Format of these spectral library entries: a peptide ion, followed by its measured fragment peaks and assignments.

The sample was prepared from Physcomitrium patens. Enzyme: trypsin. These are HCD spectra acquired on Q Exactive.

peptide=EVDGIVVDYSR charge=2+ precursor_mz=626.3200
BEGIN PEAKS
104.300:13
107.678:15
113.717:18
120.081:47
121.078:41
130.650:15
131.062:15
136.075:16 <Imm-Y>
137.072:19
161.087:19
174.539:16
175.118:16 <y1>
177.080:58
183.112:46
201.123:67 <a2>
211.107:20 <b2-H2O>
229.119:21 <b2>
230.078:16
233.131:41
233.164:24
241.191:17
249.121:19
261.126:68
261.159:29
309.149:21
366.167:28
383.155:29 <b4-H2O>
408.193:100 <y3-NH3>
425.214:35 <y3>
639.311:51 <y5>
682.494:15
709.360:28
710.352:25
738.383:77 <y6>
739.377:29
914.405:22
1023.509:51 <y9>
END PEAKS
Probability: 90%

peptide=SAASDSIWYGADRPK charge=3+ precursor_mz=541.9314
BEGIN PEAKS
110.071:3
113.071:2
115.087:3 <internal AA-CO>
120.081:3
130.065:5
131.081:100 <a2>
132.102:2
136.076:22 <Imm-Y>
143.081:2 <internal AA>
159.076:56 <b2>
159.091:26 <Imm-W>
173.129:3
175.071:2 <internal SD-CO>
185.092:3
187.086:3
203.066:5 <internal SD>
212.103:4 <b3-H2O>
230.113:7 <b3>
244.165:5 <y2>
256.092:3 <internal ASD-H2O>
272.087:6 <internal SDS-H2O>
274.103:3 <internal ASD>
280.128:2
290.098:7 <internal SDS>
295.139:2
298.139:2
313.150:2
320.152:3
322.149:3
343.125:10
357.176:3
361.135:9 <internal ASDS>
375.187:2
385.174:3
400.195:2 <internal GADR>
400.267:9 <y3>
403.710:4 <y7^2>
426.233:4
428.215:3
438.198:2
444.246:5
446.224:4
456.208:5
474.226:2
488.237:3 <y8-NH3^2>
496.753:5 <y8^2>
515.293:3 <y4>
553.292:2 <y9^2>
563.259:2
575.289:4
586.332:5 <y5>
596.809:4 <y10^2>
614.282:2 <b7-H2O>
639.293:9
643.353:42 <y6>
654.328:3 <y11^2>
660.298:2
678.321:2
697.839:8 <y12^2>
733.359:13 <y13^2>
806.417:37 <y7>
864.403:2
992.498:32 <y8>
1105.579:3 <y9>
END PEAKS
Probability: 99%